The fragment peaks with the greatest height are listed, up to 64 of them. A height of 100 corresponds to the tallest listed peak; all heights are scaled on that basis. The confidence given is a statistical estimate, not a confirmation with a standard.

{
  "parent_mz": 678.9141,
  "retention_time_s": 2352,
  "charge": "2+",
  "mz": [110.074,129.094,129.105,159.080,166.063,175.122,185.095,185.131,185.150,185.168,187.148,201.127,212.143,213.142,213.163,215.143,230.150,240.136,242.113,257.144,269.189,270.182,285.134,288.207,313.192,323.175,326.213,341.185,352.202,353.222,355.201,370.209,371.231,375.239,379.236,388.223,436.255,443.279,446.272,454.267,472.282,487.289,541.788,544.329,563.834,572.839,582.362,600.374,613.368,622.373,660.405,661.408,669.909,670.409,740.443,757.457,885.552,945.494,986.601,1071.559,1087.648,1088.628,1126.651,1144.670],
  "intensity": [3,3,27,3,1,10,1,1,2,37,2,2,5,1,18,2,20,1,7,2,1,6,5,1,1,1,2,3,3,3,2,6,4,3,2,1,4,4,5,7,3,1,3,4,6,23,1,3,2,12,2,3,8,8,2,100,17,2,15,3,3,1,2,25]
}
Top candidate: LVGTTKPTIASIR [firm]
Mods: none; Calculated mass: 1355.8136 Da; Explained intensity: 77%; Cleavages seen: 11 of 12; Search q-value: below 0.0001; Protein: DUF1013 domain-containing protein (Pden_2258, A1B4A6); Organism: Paracoccus denitrificans; Neutral mass: 1355.814 Da
Matched peaks: 175.122 y1 | 288.207 y2 | 375.239 y3 | 446.272 y4 | 660.405 y6 | 757.457 y7 | 379.236 y7^2+ | 885.552 y8 | 443.279 y8^2+ | 986.601 y9 | 1087.648 y10 | 544.329 y10^2+ | 1144.670 y11 | 572.839 y11^2+ | 622.373 y12^2+ | 213.163 b2 | 270.182 b3 | 371.231 b4 | 472.282 b5 | 600.374 b6 | 1126.651 y11-H2O | 563.834 y11-H2O^2+ | 613.368 y12-H2O^2+ | 353.222 b4-H2O | 454.267 b5-H2O | 582.362 b6-H2O | 185.168 a2 | 669.909 precursor-H2O^2+ | 670.409 precursor-NH3^2+ | 230.150 int(TK) | 388.223 int(GTTK)

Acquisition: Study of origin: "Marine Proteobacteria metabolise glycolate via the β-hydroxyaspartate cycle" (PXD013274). Species: Paracoccus denitrificans PD1222. Mid-exponential cells in minimal medium with succinate or glycolate; SDS lysis with heat and sonication, TCEP reduction, iodoacetamide alkylation, SP3 cleanup, trypsin digestion, C18 desalting; LC-MS/MS on Q Exactive. Conditions of this sample: strain: PD1222; material: cells; time: mid-exponential phase; extract: SDS lysate, tryptic peptides (SP3). Proteolysis: trypsin. Measurements were performed with Q Exactive as the instrument.